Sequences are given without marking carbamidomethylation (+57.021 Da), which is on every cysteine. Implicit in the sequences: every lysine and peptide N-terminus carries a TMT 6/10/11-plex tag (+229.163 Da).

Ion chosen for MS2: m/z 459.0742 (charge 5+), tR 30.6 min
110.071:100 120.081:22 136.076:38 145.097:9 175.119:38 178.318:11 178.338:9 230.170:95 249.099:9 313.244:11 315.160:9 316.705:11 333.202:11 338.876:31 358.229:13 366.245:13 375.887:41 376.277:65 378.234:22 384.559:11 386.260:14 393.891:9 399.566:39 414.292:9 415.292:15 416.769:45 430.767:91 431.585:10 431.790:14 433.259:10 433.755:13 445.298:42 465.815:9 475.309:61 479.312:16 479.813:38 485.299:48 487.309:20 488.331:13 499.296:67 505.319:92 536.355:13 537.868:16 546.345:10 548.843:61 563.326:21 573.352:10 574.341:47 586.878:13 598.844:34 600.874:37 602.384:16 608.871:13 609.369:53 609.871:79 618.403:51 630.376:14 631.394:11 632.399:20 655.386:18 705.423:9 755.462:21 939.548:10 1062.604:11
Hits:
1. KGSEHQAIVQHLEK - confident
Modified residues: only the fixed ones | Calculated monoisotopic mass: 2290.3366 Da | Intensity explained: 45% | Backbone bonds with an ion: 10 of 13 | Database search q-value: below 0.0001
Peak identities: 110.071 = immonium H | 230.170 = cleaved tag | 505.319 = y2 | 430.767 = b4²⁺ | 499.296 = b5²⁺ | 376.277 = y1 | 618.403 = y3 | 375.887 = b6³⁺ | 399.566 = b7³⁺ | 598.844 = b7²⁺ | 378.234 = y4²⁺ | 563.326 = b6²⁺ | 755.462 = y4 | 487.309 = y2-H2O | 655.386 = b8²⁺ | 366.245 = b3²⁺ | 433.755 = y5-NH3²⁺ | 333.202 = b5³⁺ | 433.259 = y5-H2O²⁺

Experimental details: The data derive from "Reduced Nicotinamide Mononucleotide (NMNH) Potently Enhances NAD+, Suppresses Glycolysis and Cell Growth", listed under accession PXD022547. Taxonomy: Homo sapiens. Recorded for this sample: material: cultured cells. Digestion was done with trypsin. Fragmentation by HCD; spectra measured on Orbitrap Fusion Lumos.